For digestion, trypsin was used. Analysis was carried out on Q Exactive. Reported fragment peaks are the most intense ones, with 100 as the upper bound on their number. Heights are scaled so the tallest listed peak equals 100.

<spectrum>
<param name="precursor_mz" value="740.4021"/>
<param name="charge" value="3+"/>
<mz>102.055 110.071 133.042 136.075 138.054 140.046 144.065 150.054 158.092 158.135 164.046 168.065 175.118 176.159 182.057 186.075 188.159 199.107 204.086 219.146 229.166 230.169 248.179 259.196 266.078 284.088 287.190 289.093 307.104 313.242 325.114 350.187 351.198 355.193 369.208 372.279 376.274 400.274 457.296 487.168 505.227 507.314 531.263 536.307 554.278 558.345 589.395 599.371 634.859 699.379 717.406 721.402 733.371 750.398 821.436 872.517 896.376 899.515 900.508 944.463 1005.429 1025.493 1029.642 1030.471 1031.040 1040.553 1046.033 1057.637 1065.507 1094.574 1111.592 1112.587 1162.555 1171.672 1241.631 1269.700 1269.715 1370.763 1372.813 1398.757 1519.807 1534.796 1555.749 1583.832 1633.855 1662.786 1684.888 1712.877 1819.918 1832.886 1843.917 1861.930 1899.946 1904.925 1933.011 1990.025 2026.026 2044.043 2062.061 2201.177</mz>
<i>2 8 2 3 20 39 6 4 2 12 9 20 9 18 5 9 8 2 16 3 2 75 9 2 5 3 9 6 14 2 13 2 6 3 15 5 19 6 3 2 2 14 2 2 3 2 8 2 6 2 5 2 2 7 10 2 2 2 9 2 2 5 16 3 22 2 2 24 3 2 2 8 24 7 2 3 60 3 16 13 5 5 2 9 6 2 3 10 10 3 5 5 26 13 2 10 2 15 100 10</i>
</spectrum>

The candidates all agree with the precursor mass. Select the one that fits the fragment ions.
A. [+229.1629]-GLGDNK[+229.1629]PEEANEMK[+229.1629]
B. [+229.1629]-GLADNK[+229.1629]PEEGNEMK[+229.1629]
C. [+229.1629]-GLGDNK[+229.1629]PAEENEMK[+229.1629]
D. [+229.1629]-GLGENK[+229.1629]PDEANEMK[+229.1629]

Answer: D
The number of matched b and y ions is 14 for A, 15 for B, 11 for C and 19 for D.

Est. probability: 99%
Fragment ions: 102.055 = imm. E, 230.169 = tag ion, 259.196 = a1, 287.190 = b1, 372.279 = a2, 376.274 = y1, 400.274 = b2, 457.296 = b3, 507.314 = y2, 699.379 = int K[+229.1629]PDE, 733.371 = y4-17, 750.398 = y4, 821.436 = y5, 1029.642 = a6, 1057.637 = b6, 1065.507 = y7, 1162.555 = y8, 1269.715 = b8, 1370.763 = a9, 1398.757 = b9, 1519.807 = y9, 1583.832 = b11, 1633.855 = y10, 1684.888 = a12, 1712.877 = b12, 1819.918 = y12, 1843.917 = b13, 1933.011 = y13